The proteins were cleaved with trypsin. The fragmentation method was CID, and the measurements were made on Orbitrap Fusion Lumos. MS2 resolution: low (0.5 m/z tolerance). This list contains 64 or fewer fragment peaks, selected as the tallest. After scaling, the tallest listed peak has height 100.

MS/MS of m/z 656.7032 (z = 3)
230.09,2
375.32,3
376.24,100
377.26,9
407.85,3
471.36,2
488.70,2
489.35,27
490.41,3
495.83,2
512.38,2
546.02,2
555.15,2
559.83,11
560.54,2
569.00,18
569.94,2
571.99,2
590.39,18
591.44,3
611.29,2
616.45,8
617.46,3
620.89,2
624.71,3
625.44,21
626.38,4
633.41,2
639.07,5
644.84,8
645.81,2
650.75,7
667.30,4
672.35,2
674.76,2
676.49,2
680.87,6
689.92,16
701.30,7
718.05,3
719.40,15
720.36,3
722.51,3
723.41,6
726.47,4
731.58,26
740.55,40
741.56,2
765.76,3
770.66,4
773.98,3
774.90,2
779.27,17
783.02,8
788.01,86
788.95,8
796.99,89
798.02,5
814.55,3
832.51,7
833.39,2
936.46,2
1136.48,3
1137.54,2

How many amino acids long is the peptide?
Peptide length = 15 residues.

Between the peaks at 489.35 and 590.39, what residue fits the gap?
Here the gap is 101.04, a match for threonine (T) with its residue mass of 101.05.

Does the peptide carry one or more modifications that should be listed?
Yes, namely a TMT 6/10/11-plex tag on K15.

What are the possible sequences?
{"NEHNSILQSLLETLK(tmt)": "98%"}

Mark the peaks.
  376.24 y1
  489.35 y2
  590.39 y3
  719.40 y4
  832.51 y5
  936.46 b8
  1136.48 b10
  569.00 b10^2
  625.44 b11^2
  689.92 b12^2
  740.55 b13^2
  796.99 b14^2
  814.55 y5-H2O
  559.83 b10-H2O^2
  616.45 b11-H2O^2
  680.87 b12-H2O^2
  731.58 b13-H2O^2
  788.01 b14-H2O^2
  667.30 a6
  377.26 y1 iso1
  490.41 y2 iso1
  591.44 y3 iso1
  720.36 y4 iso1
  833.39 y5 iso1
  1137.54 b10 iso1

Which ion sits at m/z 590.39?
Identity of m/z 590.39: y3 - the last 3 residues (TLK), charge 1+.